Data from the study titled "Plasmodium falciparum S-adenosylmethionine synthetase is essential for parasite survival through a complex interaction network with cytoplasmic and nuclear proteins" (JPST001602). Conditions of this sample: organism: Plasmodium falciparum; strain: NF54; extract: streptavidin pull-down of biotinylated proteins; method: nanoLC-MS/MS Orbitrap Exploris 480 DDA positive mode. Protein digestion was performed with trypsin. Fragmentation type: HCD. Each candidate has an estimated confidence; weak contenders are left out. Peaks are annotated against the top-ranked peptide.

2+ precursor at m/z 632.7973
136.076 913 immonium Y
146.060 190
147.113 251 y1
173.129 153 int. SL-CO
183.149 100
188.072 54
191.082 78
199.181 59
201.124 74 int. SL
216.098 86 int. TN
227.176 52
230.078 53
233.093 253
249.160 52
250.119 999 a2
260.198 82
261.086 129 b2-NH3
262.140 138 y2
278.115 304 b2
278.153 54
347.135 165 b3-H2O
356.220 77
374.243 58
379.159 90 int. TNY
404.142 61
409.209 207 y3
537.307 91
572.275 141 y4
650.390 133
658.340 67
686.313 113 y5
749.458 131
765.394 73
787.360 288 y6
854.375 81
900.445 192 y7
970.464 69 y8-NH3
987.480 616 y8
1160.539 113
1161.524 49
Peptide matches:
- NYSLTNYFDK (almost certain, 99%)
Monoisotopic mass: 1263.5772 Da; Share of listed intensity explained: 72%; Bond coverage: 8 of 9; Observed mass: 1263.580 Da; Residues the ladder does not order: N1-Y2